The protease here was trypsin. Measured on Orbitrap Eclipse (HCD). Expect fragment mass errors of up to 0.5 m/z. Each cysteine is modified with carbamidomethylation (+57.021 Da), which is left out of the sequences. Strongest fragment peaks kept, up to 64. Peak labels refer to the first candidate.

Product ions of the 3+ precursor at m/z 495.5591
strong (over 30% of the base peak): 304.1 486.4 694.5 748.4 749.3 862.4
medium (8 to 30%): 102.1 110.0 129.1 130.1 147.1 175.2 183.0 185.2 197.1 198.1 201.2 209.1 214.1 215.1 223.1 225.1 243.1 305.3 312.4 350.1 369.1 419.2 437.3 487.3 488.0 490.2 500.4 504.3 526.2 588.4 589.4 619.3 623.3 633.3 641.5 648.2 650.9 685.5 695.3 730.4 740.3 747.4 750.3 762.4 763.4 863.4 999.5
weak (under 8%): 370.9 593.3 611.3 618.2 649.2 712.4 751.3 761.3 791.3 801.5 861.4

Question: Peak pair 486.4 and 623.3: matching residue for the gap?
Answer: Gap: 136.9 | Match: histidine (H) | Residue mass: 137.1

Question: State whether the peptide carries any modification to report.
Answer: No reportable modification.

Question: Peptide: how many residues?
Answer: A total of 13 residues.

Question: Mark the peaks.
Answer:
110.0: immonium H
175.2: y1+
185.2: b2+
304.1: y2+
312.4: b6++
369.1: b4-H2O+ or b7++
419.2: y3+
486.4: b5+
487.3: b5+ iso1
500.4: y8++
593.3: y10++
623.3: b6+
648.2: y5+
650.9: y11++
685.5: y12-H2O++
694.5: y12++
749.3: y6+
750.3: y6+ iso1
862.4: y7+
863.4: y7+ iso1
999.5: y8+

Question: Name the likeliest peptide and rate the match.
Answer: PSDSVHITNDDER
Confidence: 99%

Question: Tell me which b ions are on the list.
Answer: b2, b5 and b6.